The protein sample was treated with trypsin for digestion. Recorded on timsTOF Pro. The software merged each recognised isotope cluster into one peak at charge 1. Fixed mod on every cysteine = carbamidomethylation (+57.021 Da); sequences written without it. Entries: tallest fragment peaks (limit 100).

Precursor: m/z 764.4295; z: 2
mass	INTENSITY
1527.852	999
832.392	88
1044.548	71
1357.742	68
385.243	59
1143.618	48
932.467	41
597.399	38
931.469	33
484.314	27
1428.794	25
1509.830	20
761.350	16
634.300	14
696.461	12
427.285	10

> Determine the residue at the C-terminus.
Lysine, K.

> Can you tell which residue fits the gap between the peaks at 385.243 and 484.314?
Gap 99.071: valine (V), residue mass 99.068.

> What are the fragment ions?
761.350 (y6), 832.392 (y7 +A), 931.469 (y8 +V), 1044.548 (y9 +L), 1143.618 (y10 +V), 1357.742 (y11 +K[hydroxyisobutyryl]), 1428.794 (y12 +A), 385.243 (b3 +VAK[hydroxyisobutyryl]), 484.314 (b4 +V), 597.399 (b5 +L), 696.461 (b6 +V), 1527.852 (precursor)

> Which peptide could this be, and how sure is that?
VAK[hydroxyisobutyryl]VLVAQHDAYK
Certainty: high

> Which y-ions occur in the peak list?
y6, y7, y8, y9, y10, y11 and y12.

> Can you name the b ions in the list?
b3, b4, b5 and b6.

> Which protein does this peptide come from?
Electron transfer flavoprotein subunit alpha, mitochondrial (Etfa, Q99LC5), residues 73 to 85.